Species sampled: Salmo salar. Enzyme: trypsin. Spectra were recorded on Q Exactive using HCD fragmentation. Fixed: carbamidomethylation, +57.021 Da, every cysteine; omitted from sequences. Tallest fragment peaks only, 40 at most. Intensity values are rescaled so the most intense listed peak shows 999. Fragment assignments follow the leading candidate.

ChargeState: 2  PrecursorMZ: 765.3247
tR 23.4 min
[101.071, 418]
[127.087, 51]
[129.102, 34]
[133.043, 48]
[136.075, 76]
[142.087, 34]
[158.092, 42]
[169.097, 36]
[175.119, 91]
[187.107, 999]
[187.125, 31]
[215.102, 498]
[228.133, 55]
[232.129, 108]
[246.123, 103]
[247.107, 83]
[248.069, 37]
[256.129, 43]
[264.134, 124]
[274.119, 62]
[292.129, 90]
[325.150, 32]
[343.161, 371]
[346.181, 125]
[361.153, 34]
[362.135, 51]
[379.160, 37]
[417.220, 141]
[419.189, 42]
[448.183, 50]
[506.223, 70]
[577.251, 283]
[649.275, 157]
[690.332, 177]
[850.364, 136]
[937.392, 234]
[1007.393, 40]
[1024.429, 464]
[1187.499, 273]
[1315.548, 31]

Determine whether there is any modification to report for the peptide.
No, there is none to report.

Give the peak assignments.
a_2 187.107
b_2 215.102
y_9 1024.429
imm(Q) 101.071
b_3 343.161
y_5 577.251
y_10 1187.499
y_8 937.392
y_6 690.332
y_11-H2O^2 649.275
y_4 417.220
y_7 850.364
y_3 346.181
internal QY-CO 264.134
y_1 175.119
internal QY 292.129
imm(Y) 136.075
b_4 506.223
internal CL 274.119
internal VQ 228.133
internal SSCL 448.183
imm(C(cam)) 133.043
y_1-NH3 158.092
y_9-NH3 1007.393
internal SC 248.069
internal QYS 379.160
internal SCL 361.153
b_3-H2O 325.150
y_11 1315.548

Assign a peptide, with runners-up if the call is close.
DVQYSSCLCANGR
Estimated confidence: near certain, 99%

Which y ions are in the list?
y1, y3, y4, y5, y6, y7, y8, y9, y10 and y11.